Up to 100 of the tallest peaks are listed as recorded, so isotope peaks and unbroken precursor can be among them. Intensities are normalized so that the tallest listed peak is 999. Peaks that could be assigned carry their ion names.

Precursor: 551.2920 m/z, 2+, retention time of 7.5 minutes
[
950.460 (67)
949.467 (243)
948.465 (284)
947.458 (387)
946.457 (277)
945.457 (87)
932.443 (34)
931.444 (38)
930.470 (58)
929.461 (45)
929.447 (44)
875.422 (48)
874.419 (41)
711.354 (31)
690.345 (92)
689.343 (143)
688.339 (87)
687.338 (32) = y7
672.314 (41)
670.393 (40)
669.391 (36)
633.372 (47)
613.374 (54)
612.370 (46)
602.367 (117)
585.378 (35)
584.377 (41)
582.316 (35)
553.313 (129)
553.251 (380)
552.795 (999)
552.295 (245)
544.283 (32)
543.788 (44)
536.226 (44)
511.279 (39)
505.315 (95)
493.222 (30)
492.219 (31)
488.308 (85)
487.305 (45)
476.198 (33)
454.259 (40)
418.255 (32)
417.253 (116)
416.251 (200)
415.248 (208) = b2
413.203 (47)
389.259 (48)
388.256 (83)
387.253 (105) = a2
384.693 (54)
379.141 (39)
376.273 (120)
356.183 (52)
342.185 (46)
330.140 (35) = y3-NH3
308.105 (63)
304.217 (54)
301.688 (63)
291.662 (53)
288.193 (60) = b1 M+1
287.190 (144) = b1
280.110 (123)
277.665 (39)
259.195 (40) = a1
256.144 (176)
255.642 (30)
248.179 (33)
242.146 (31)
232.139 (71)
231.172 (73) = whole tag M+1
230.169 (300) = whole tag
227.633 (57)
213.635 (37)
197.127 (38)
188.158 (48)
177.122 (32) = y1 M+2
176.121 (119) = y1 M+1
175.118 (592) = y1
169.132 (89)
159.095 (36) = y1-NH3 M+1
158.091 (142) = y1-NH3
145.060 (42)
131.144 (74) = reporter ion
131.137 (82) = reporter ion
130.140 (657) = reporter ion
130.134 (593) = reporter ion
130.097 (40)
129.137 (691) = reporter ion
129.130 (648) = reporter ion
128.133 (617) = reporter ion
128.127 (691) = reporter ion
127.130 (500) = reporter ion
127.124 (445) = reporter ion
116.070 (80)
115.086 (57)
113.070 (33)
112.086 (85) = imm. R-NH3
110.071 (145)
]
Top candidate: [TMT6plex]-GQPVGSGDR (0.98)
Modified residues: a TMT 6/10/11-plex tag on the N-terminus
Formula: C42[13C]4H77N14[15N]O16
Precursor mass error: -7.5 ppm
Matched intensity: 50%
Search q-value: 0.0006
Neutral mass: 1100.569 Da

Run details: Proteolysis was carried out with trypsin. Fragmentation was done with HCD.